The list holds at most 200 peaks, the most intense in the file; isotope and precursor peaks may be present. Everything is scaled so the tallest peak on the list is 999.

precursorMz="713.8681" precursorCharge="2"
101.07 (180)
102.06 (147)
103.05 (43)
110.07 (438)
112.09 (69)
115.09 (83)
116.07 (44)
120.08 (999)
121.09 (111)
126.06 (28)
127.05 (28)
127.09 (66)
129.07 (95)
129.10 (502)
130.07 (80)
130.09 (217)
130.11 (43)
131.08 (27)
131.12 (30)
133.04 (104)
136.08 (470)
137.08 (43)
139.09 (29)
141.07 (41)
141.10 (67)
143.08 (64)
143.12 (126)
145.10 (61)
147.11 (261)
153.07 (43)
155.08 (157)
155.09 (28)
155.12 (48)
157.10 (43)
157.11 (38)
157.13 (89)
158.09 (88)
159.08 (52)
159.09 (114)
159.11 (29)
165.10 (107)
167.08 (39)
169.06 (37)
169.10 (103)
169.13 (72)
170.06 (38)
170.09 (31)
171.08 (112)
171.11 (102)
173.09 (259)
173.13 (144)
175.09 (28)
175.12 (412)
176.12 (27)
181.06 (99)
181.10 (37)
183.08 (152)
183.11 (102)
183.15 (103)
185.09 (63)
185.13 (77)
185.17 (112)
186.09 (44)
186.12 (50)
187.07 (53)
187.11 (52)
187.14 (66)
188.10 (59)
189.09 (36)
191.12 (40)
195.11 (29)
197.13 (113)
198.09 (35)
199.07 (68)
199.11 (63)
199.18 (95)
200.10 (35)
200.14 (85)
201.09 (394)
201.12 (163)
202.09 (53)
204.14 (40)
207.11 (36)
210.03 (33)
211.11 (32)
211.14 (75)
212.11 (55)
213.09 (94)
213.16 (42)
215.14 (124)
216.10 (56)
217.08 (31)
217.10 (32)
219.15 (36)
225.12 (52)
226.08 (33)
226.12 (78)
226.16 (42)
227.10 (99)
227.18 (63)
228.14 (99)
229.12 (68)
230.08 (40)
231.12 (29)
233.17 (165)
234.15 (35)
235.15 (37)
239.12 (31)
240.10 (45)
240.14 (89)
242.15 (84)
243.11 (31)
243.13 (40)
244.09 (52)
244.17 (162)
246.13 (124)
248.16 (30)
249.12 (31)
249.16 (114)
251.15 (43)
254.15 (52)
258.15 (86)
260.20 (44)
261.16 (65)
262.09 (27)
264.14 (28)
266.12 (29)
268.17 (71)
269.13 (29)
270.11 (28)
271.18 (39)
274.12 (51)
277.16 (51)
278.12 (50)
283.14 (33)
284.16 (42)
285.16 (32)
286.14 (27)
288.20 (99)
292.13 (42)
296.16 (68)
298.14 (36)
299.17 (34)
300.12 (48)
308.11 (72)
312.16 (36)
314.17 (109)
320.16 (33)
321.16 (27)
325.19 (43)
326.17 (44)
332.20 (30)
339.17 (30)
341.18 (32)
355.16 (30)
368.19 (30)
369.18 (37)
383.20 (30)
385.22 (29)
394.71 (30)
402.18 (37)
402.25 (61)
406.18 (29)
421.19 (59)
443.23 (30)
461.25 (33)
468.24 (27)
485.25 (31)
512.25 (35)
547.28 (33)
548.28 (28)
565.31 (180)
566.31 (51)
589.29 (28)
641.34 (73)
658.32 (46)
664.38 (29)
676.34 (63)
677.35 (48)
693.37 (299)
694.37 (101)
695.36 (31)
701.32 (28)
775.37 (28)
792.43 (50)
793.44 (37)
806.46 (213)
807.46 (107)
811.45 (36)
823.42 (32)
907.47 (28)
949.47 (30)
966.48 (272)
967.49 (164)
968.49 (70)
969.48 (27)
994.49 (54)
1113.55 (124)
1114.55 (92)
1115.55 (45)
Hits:
- EALFC(cam)IQYNIR, almost certain
Mods: carbamidomethylation on C5; Formula: C64H99N17O18S; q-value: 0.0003; Source protein: Myosin-2 (Myh2, H0V2N7); Residues: 816-826; Species: Cavia porcellus
Ion assignments: immonium Q = 101.07, a1 = 102.06, immonium R-NH3 = 112.09, immonium F = 120.08, immonium F M+1 = 121.09, immonium C(cam) = 133.04, immonium Y = 136.08, immonium Y M+1 = 137.08, y1-H2O = 157.11, y1-NH3 = 158.09, a2 = 173.09, y1 = 175.12, y1 M+1 = 176.12, b2-H2O = 183.08, b2 = 201.09, b2 M+1 = 202.09, y2-NH3 = 271.18, y2 = 288.20, b3-H2O = 296.16, b3 = 314.17, internal ALF = 332.20, y3-NH3 = 385.22, internal C(cam)IQ = 402.18, y3 = 402.25, internal QYN = 406.18, internal LFC(cam) = 421.19, b4-H2O = 443.23, b4 = 461.25, y4 = 565.31, y4 M+1 = 566.31, y5-NH3 = 676.34, y5-NH3 M+1 = 677.35, y5 = 693.37, y5 M+1 = 694.37, y6 = 806.46, y6 M+1 = 807.46, y7 = 966.48, y7 M+1 = 967.49, y7 M+2 = 968.49, y8 = 1113.55, y8 M+1 = 1114.55, y8 M+2 = 1115.55

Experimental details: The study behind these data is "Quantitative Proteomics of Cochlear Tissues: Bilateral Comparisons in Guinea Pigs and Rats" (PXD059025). The study covers Rattus norvegicus and Cavia porcellus. Recorded for this sample: run type: fraction series; material: cochlea (whole tissue); health: healthy; extract: SDS-PAGE in-gel trypsin digest; fraction: gel slice 2. Proteins were proteolysed with trypsin. Instrument and fragmentation method: Q Exactive, HCD.